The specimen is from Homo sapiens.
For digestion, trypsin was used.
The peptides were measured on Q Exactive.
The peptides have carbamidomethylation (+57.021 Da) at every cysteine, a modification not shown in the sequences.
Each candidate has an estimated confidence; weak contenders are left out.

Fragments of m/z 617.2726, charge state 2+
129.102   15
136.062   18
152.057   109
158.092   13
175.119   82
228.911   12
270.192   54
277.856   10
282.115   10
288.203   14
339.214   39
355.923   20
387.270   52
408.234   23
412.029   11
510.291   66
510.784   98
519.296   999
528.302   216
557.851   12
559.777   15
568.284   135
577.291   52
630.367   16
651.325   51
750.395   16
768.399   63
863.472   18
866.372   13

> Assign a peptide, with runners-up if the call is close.
RLS(+79.97)S(+79.97)QDVLR
Reliability: 99%

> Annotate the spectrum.
175.119 is y1 +R, 288.203 is y2 +L, 387.270 is y3 +V, 270.192 is b2 +RL, 158.092 is y1-17, 866.372 is y7-98, 339.214 is b3-98, 568.284 is p-98^2

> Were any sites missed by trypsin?
1 missed: after R1.

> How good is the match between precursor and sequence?
Against the calculated m/z of 617.2731, the error is -0.7 ppm.

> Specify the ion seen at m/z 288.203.
For m/z 288.203, the assignment is y2: the last 2 residues (LR), charge 1+.